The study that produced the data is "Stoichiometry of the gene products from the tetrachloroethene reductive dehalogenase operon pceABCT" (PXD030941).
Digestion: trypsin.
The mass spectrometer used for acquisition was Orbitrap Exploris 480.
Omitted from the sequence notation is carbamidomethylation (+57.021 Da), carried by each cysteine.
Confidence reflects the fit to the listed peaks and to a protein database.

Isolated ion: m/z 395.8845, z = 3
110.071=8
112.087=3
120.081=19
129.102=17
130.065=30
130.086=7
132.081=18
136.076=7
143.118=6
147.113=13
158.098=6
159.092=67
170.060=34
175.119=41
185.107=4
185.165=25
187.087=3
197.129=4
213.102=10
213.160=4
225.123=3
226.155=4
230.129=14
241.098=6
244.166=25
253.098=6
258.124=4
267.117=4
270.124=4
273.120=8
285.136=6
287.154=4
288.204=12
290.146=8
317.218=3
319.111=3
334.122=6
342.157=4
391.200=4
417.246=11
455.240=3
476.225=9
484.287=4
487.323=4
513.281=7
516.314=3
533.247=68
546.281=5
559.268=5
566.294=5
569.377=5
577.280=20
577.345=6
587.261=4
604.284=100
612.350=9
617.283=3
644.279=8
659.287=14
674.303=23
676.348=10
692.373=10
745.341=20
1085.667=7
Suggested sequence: FHGLTNVELR
Assignment confidence: strong, 90%
Theoretical neutral mass: 1184.6302 Da
Precursor mass error: +1.2 ppm
Share of listed intensity explained: 15%
Bonds covered: 7 of 9
Order not shown by the fragments: F1-H2, T5-N6
Fragment matches:
110.071=8 (Imm-H)
112.087=3 (Imm-R-NH3)
120.081=19 (Imm-F)
129.102=17 (?)
130.065=30 (?)
130.086=7 (?)
132.081=18 (?)
136.076=7 (?)
143.118=6 (?)
147.113=13 (?)
158.098=6 (?)
159.092=67 (?)
170.060=34 (?)
175.119=41 (y(1))
185.107=4 (?)
185.165=25 (?)
187.087=3 (?)
197.129=4 (?)
213.102=10 (?)
213.160=4 (?)
225.123=3 (?)
226.155=4 (?)
230.129=14 (?)
241.098=6 (?)
244.166=25 (?)
253.098=6 (?)
258.124=4 (?)
267.117=4 (?)
270.124=4 (?)
273.120=8 (?)
285.136=6 (b(2))
287.154=4 (?)
288.204=12 (y(2))
290.146=8 (?)
317.218=3 (?)
319.111=3 (?)
334.122=6 (?)
342.157=4 (b(3))
391.200=4 (?)
417.246=11 (y(3))
455.240=3 (b(4))
476.225=9 (?)
484.287=4 (?)
487.323=4 (?)
513.281=7 (?)
516.314=3 (y(4))
533.247=68 (?)
546.281=5 (?)
559.268=5 (?)
566.294=5 (?)
569.377=5 (?)
577.280=20 (?)
577.345=6 (?)
587.261=4 (?)
604.284=100 (?)
612.350=9 (y(5)-H2O)
617.283=3 (?)
644.279=8 (?)
659.287=14 (?)
674.303=23 (?)
676.348=10 (?)
692.373=10 (?)
745.341=20 (?)
1085.667=7 (?)
Another precursor seems to contribute: VVREITGLGLK (3+), giving 147.113 is y(1); 317.218 is y(3); 484.287 is b(4); 487.323 is y(5); 1085.667 is y(10)